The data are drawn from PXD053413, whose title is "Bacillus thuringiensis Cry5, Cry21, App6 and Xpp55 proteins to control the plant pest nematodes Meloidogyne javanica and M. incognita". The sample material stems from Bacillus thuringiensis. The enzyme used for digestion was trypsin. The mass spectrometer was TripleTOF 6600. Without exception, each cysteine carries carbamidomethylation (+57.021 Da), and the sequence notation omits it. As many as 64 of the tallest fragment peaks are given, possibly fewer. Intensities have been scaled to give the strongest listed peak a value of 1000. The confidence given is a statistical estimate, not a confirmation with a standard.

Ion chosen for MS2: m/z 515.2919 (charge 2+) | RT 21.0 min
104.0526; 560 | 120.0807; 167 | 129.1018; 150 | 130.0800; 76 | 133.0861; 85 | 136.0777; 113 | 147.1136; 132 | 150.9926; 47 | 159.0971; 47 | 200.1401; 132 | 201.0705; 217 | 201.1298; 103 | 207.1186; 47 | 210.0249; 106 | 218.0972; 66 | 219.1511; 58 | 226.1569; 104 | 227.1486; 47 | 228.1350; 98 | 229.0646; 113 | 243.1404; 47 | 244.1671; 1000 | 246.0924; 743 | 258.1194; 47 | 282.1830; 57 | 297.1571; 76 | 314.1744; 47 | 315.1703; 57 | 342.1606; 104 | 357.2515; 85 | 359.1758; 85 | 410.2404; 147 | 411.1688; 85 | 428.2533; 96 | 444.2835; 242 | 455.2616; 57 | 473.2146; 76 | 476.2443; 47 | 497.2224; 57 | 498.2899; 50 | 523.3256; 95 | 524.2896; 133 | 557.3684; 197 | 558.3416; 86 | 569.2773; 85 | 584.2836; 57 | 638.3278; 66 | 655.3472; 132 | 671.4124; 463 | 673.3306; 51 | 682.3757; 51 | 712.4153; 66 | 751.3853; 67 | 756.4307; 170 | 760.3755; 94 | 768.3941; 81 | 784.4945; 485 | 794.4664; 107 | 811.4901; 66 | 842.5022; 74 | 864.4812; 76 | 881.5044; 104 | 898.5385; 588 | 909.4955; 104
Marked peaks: y2 (244.1671), b2 (246.0924), y8 (898.5385), Imm-M (104.0526), y7 (784.4945), y6 (671.4124), y4 (444.2835), y5 (557.3684), y1-H2O (129.1018), y1 (147.1136), int NL-CO (200.1401), b2-NH3 (229.0646), y8-NH3 (881.5044), y2-H2O (226.1569), int NL (228.1350), int LNLS (428.2533), b3 (359.1758), y3 (357.2515), b5-NH3 (569.2773), int NLS-H2O (297.1571), b4 (473.2146), a2 (218.0972), int NLS (315.1703), int NLNL (455.2616), b6 (673.3306)
Candidates, best first:
- MNLNLSIPK (99%)
Chemical formula: C45H80N12O13S
Precursor neutral mass: 1028.569 Da